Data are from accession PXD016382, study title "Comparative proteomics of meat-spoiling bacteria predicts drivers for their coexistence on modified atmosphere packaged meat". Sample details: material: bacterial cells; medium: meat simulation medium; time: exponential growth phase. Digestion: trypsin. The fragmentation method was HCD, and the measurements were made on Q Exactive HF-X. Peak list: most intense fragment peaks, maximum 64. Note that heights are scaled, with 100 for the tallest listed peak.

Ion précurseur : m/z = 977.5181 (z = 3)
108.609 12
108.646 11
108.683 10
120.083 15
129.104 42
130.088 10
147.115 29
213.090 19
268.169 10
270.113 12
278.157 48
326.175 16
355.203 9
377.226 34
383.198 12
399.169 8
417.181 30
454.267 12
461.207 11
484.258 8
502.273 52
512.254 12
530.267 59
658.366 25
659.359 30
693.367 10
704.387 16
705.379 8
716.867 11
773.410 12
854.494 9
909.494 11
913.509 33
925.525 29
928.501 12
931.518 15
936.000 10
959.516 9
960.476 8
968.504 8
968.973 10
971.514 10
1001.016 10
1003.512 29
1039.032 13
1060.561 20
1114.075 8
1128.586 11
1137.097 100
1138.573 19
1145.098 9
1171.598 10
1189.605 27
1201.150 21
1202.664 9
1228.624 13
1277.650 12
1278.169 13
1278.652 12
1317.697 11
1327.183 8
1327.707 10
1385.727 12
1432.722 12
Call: FGPDLKPVAPTFDIDKEENINNVVMK
How sure: secure
Close rivals: none close
Monoisotopic mass: 2929.4895 Da | Bond coverage: 15 of 25 | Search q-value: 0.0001 | Neutral mass: 2929.532 Da | Stretches of unproven order: F1-D4, P7-V8, P10-D13, N19-I20, N21-V23
Matched peaks: y1+ = 147.12; y2+ = 278.16; y3+ = 377.23; y6+ = 704.39; y8+ = 931.52; y9+ = 1060.56; y10+ = 1189.61; y11+ = 1317.70; y11++ = 659.36; y12+ = 1432.72; y12++ = 716.87; y13++ = 773.41; y17++ = 1003.51; y18++ = 1039.03; y20++ = 1137.10; y21++ = 1201.15; b4+ = 417.18; b5+ = 530.27; b6+ = 658.37; b8+ = 854.49; b9+ = 925.53; b13+ = 1385.73; b13++ = 693.37; b17++ = 936.00; b20++ = 1114.08; b23++ = 1277.65; b24++ = 1327.18; y1-H2O+ = 129.10; y1-NH3+ = 130.09; y10-H2O+ = 1171.60; y20-NH3++ = 1128.59; b4-H2O+ = 399.17; b5-H2O+ = 512.25; b9-H2O++ = 454.27; a5+ = 502.27; precursor-H2O+++ = 971.51; internal PD = 213.09; internal PVA = 268.17; internal GPD = 270.11; internal PDL = 326.18; internal GPDL = 383.20; internal PTFD = 461.21; F immonium = 120.08